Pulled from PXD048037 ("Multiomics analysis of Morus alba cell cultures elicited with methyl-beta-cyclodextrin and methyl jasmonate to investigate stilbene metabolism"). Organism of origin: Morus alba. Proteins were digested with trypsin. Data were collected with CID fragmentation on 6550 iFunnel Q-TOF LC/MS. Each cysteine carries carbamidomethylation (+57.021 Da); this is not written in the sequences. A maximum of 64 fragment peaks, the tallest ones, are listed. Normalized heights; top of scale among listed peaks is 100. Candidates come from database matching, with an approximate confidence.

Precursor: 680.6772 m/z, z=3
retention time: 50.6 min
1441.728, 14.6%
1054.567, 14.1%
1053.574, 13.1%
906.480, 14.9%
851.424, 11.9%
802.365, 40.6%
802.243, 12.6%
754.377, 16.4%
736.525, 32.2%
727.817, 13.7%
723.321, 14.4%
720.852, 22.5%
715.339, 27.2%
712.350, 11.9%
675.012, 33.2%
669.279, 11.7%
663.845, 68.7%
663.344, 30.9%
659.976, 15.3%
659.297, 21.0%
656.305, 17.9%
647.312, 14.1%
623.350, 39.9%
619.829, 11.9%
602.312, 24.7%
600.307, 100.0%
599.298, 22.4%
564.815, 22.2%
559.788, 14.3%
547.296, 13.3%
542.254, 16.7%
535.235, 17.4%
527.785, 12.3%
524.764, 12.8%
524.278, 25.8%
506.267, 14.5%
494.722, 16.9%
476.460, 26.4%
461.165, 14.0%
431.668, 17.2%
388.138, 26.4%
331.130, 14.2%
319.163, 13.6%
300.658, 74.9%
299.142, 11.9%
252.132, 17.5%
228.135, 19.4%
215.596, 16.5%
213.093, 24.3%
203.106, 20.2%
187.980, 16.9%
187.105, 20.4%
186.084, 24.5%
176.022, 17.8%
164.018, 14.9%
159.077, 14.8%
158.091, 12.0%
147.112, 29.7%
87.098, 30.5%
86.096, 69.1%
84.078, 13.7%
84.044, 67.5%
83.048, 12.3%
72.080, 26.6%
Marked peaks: 252.132 = y5^2, 600.307 = y6, 300.658 = y6^2, 715.339 = y7, 802.365 = y8, 187.105 = b2, 524.278 = b5, 623.350 = b6, 754.377 = b7, 1053.574 = b10, 619.829 = b12^2, 663.344 = b13^2, 720.852 = b14^2, 158.091 = y1-17, 542.254 = y11-17^2, 506.267 = b5-18, 712.350 = b14-17^2, 675.012 = precursor-17^3, 72.080 = Imm-V, 84.044 = Imm-Q-17, 86.096 = Imm-L/I
Candidate: VSTVHVMSVLGQSDPPSSGR [0.90]
Mods: none | Chemical formula: C85H142N26O30S | Monoisotopic mass: 2039.0106 Da | Explained intensity: 46% | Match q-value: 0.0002 | Neutral mass: 2039.010 Da